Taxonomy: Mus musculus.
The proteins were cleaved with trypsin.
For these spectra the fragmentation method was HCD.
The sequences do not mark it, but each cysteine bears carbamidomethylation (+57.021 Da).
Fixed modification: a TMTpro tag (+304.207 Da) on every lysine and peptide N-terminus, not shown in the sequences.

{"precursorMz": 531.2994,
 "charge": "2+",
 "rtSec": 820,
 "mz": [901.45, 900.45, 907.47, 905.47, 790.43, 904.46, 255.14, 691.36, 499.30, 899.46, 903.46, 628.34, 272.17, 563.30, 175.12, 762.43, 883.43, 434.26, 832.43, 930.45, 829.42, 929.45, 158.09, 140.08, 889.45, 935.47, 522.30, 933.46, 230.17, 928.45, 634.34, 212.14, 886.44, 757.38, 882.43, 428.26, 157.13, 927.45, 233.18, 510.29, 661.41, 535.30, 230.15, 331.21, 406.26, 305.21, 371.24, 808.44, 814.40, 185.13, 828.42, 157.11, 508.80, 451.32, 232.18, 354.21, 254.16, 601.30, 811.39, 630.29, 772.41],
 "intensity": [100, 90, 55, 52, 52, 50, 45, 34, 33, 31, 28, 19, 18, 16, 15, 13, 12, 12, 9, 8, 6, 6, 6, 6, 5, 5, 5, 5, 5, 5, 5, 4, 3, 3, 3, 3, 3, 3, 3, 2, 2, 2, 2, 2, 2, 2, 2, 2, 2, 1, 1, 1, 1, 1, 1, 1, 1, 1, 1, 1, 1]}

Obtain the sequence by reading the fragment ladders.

Charge 2+ and m/z 531.2994 put the neutral mass of the precursor at 1060.584 Da.

y-ion ladder, read starting at the C-terminus, from H2O plus a proton (19.018):
y1 175.12: +156.10 = R
y2 272.17: +97.05 = P
y3 371.24: +99.07 = V
y4 428.26: +57.02 = G
y5 499.30: +71.04 = A
y6 628.34: +129.04 = E
Remaining mass between the last y ion and MH+: 433.25 = E with the terminal +304.21

b ions in order from the N-terminus, measured from a proton (1.007):
b1 434.26: +433.25 = E with the terminal +304.21
b2 563.30: +129.04 = E
b3 634.34: +71.04 = A
b4 691.36: +57.02 = G
b5 790.43: +99.07 = V
The whole peptide (MH+ - H2O) lies 253.15 above the last b ion, matching a gap (could be P + R, in either order)

The match is the peptide EEAGVPR. Its calculated mass is 1060.584 Da.

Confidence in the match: 99%
Matched peaks:
157.11 → y1-H2O
158.09 → y1-NH3
175.12 → y1
254.16 → y2-H2O
255.14 → y2-NH3
272.17 → y2
305.21 → tag ion
354.21 → y3-NH3
371.24 → y3
406.26 → a1
428.26 → y4
434.26 → b1
499.30 → y5
522.30 → parent-H2O²⁺
535.30 → a2
563.30 → b2
628.34 → y6
634.34 → b3
691.36 → b4
762.43 → a5
772.41 → b5-H2O
790.43 → b5